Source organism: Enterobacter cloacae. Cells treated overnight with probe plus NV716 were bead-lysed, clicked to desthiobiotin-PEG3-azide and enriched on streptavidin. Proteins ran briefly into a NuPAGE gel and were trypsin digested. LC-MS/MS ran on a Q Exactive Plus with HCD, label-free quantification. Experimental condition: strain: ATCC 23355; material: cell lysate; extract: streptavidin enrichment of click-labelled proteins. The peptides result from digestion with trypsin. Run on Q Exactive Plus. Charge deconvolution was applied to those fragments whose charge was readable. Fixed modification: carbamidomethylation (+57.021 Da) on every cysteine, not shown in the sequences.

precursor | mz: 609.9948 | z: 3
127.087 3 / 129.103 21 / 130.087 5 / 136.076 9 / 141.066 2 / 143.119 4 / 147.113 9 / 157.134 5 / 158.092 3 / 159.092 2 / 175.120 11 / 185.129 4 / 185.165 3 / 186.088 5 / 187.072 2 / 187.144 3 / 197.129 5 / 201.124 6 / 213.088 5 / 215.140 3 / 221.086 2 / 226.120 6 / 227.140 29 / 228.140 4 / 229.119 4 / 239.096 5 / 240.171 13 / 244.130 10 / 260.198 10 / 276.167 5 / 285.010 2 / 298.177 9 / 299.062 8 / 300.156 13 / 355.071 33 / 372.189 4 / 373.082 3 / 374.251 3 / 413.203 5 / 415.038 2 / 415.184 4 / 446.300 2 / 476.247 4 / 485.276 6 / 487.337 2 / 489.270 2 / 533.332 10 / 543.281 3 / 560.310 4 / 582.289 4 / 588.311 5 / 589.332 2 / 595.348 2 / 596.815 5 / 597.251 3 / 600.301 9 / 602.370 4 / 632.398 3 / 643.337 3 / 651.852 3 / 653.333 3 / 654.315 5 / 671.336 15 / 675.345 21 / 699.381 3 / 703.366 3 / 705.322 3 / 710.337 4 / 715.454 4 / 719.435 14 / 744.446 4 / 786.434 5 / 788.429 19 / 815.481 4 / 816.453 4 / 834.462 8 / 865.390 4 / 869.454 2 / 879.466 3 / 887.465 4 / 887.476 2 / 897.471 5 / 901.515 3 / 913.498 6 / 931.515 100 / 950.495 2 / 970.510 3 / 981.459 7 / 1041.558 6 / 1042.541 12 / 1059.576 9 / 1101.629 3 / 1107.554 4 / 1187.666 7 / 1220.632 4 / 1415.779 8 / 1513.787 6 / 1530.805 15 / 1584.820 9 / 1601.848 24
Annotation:
y1 147.113
y2 260.198
y4 446.300
y5 533.332
y6 632.398
y7 719.435
y8 834.462
y9 931.515
y10 1059.576
y11 1187.666
y12 2+ 651.852
y13 1415.779
y14 1530.805
y15 1601.848
b2 227.140
b3 298.177
b4 413.203
b8 897.471
y1-H2O 129.103
y1-NH3 130.087
y4-NH3 2+ 215.140
y8-H2O 816.453
y9-H2O 913.498
y10-H2O 1041.558
y10-NH3 1042.541
y12-NH3 2+ 643.337
y13-H2O 2+ 699.381
y14-NH3 1513.787
y15-NH3 1584.820
b8-H2O 879.466
IA-CO internal 157.134
IA internal 185.129
AD internal 187.072
DL-CO internal 201.124
PD internal 213.088
QP internal 226.120
DL internal 229.119
DK internal 244.130
IAD internal 300.156
DKQ internal 372.189
ADLD internal 415.184
LDKQ internal 485.276
b2 isotope 228.140
Putative peptide: [+42.0106]-AIADLDKQPDSVSSVLK, probability 99%
Modifications: acetylation on the N-terminus; Calculated mass: 1826.9626 Da; Precursor mass error: +0.0 ppm; Share of listed intensity explained: 59%; Bond coverage: 14 of 16; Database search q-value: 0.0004; Precursor neutral mass: 1826.963 Da; Order not fixed by the main ion series: A1-I2, S14-V15